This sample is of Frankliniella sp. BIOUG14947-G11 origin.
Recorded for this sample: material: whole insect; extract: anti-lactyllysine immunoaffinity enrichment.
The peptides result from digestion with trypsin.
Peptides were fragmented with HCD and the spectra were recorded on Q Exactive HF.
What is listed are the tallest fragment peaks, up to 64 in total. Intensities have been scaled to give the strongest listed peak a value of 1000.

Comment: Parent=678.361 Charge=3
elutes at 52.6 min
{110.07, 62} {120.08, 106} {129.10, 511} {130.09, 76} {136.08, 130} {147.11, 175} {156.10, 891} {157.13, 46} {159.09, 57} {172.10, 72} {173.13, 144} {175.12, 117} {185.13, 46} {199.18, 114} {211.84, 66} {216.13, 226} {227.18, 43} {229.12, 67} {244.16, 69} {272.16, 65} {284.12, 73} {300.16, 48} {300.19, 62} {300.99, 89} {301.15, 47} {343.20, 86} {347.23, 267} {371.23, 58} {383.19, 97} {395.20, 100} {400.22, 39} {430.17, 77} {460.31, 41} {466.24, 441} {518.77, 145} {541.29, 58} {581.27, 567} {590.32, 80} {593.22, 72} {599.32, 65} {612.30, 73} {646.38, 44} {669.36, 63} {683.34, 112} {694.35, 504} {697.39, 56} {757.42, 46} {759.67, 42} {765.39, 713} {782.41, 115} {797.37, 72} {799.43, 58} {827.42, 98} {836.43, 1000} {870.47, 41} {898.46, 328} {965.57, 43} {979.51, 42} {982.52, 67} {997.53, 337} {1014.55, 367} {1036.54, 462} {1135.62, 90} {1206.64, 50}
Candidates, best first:
1) SKPGEVTQAVK[Lactyl]AAIDAGYR (prob. 0.90)
Theoretical neutral mass: 2032.0589 Da
Assigned peaks: {"175.12": "y1+ +R", "395.20": "y3+ +GY", "466.24": "y4+ +A", "581.27": "y5+ +D", "694.35": "y6+ +I", "765.39": "y7+ +A", "836.43": "y8+ +A", "1036.54": "y9+ +K[Lactyl]", "518.77": "y9++", "1135.62": "y10+ +V", "1206.64": "y11+ +A", "216.13": "b2+ +SK", "827.42": "b8+", "898.46": "b9+ +A", "997.53": "b10+ +V", "599.32": "b11++ +K[Lactyl]", "590.32": "b11-H2O++", "799.43": "a8+", "870.47": "a9+", "157.13": "int. AI-CO", "185.13": "int. AI", "229.12": "int. EV", "244.16": "int. K[Lactyl]A-CO", "272.16": "int. K[Lactyl]A", "284.12": "int. PGE", "300.16": "int. AID", "300.19": "int. VK[Lactyl]", "301.15": "int. TQA", "343.20": "int. K[Lactyl]AA", "371.23": "int. AVK[Lactyl]", "383.19": "int. PGEV", "400.22": "int. VTQA", "612.30": "int. PGEVTQ", "136.08": "immonium Y"}